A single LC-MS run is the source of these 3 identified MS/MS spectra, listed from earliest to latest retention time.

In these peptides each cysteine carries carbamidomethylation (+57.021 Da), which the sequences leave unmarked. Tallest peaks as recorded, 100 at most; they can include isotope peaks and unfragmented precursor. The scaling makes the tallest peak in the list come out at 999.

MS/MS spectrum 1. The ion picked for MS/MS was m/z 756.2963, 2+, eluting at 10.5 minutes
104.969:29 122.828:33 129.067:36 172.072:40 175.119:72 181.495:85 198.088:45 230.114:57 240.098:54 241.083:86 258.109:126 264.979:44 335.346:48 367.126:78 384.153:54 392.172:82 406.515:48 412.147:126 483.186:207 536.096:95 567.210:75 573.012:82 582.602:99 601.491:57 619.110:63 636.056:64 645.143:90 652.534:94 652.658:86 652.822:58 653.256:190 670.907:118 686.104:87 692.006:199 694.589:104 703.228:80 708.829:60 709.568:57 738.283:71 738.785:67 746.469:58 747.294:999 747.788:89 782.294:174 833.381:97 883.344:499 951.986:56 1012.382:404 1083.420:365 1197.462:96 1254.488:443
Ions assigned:
- 747.294: p-18^2
- 883.344: y7
- 1254.488: y11
- 1012.382: y8
- 1083.420: y9
- 483.186: b5-17
- 653.256: y5
- 782.294: y6
- 412.147: b4-17
- 258.109: b2
- 1197.462: y10
- 241.083: b2-17
- 392.172: y3
- 175.119: y1
- 230.114: a2
- 240.098: b2-18
- 172.072: int GN
Putative peptide: QEGNAETECTGCR
Estimated probability: 99%
Calculated mass: 1510.5777 Da
Source protein: Uncharacterized protein (TGME49_272520, S8F506)
Protein positions: 224-236
Observed mass: 1510.578 Da
Residues the ladder does not order: Q1-E2, C9-T10, G11-C12

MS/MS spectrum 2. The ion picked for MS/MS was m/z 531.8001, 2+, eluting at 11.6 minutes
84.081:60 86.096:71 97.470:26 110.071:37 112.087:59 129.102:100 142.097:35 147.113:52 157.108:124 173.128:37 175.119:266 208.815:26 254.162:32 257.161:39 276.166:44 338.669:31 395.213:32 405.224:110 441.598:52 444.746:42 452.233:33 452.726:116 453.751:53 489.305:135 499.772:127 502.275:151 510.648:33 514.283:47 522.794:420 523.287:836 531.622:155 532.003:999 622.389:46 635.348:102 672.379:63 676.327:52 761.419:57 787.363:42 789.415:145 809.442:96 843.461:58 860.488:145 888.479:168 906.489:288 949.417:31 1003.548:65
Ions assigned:
- 523.287: p-17^2
- 522.794: p-18^2
- 906.489: y9
- 175.119: y1
- 888.479: b9
- 789.415: b8
- 860.488: a9
- 157.108: y1-18
- 405.224: y8^2
- 809.442: y8
- 86.096: imm L/I
- 672.379: y7
- 112.087: imm R-17
- 761.419: a8
- 453.751: y9^2
- 676.327: b7
- 444.746: b9^2
- 257.161: y2-17
- 110.071: imm H
- 395.213: b8^2
- 254.162: b2
- 338.669: b7^2
Putative peptide: RPHGNGGIVR
Estimated probability: 99%
Calculated mass: 1061.5843 Da
Source protein: Ribosomal protein RPL35A (RPL35A, A0A125YPQ7)
Protein positions: 78-87
Observed mass: 1061.586 Da
Residues the ladder does not order: G4-G7

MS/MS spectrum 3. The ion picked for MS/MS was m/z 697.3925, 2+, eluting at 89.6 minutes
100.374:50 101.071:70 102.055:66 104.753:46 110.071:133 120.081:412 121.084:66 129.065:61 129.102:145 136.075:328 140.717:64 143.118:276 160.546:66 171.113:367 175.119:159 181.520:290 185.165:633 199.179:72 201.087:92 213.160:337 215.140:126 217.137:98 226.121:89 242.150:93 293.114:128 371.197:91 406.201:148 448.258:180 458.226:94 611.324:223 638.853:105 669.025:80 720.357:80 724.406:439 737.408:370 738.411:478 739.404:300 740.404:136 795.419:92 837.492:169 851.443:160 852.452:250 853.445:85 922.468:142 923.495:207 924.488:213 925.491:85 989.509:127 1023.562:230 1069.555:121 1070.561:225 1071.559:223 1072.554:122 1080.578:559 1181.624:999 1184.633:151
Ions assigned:
- 1181.624: y11
- 185.165: a2
- 1080.578: y10
- 724.406: y6
- 213.160: b2
- 136.075: imm Y
- 1023.562: y9
- 611.324: y5
- 448.258: y4
- 837.492: y7
- 129.102: y1-18
- 215.140: int LT
- 638.853: y12-18^2
- 102.055: imm E
Putative peptide: VLTGGEILYGMIK
Estimated probability: 99%
Calculated mass: 1392.7687 Da
Source protein: ARM repeat protein (TGME49_249730, A0A125YLM7)
Protein positions: 54-66
Observed mass: 1392.770 Da
Residues the ladder does not order: V1-L2, G5-E6, G10-K13

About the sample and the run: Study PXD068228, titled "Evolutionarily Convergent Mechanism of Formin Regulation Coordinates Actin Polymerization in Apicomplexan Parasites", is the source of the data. Sample species: Toxoplasma gondii ME49. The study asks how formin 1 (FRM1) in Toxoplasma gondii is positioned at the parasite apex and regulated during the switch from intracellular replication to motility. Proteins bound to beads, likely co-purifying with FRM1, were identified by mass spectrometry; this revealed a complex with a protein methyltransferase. The proteins were cleaved with trypsin. What were the spectra measured on? Orbitrap Eclipse.